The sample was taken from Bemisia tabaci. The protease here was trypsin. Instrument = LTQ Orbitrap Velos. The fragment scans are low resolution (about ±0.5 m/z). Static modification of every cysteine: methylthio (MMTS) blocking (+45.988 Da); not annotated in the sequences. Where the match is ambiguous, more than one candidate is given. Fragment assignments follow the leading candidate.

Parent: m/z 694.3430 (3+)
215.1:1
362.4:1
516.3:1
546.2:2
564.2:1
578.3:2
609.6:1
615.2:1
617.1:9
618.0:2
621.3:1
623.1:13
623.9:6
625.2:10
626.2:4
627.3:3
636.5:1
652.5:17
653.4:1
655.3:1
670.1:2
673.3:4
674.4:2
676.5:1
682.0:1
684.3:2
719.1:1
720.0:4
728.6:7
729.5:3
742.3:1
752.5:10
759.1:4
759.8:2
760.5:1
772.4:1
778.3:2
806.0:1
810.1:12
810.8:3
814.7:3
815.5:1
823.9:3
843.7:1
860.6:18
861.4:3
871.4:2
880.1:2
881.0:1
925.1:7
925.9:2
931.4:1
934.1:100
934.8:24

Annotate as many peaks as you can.
y11^2 652.5
y13^2 +IS 752.5
y14^2 +D 810.1
y15^2 +T 860.6
y16^2 +F 934.1
y16^3 623.1
b7 778.3
y16-H2O^2 925.1
y16-H2O^3 617.1
b6-H2O 673.3
b6-H2O isotope 674.4

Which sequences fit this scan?
TIFTDISGPFMVQQHFGR 90%

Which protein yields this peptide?
NADH dehydrogenase [ubiquinone] iron-sulfur protein 5 (BEMITA_LOCUS10996, A0A9P0F521), residues 11 to 28.

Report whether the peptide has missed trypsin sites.
Count: 0.

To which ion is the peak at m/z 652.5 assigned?
The m/z 652.5 peak is y11^2, meaning the last 11 residues (GPFMVQQHFGR), charge 2+.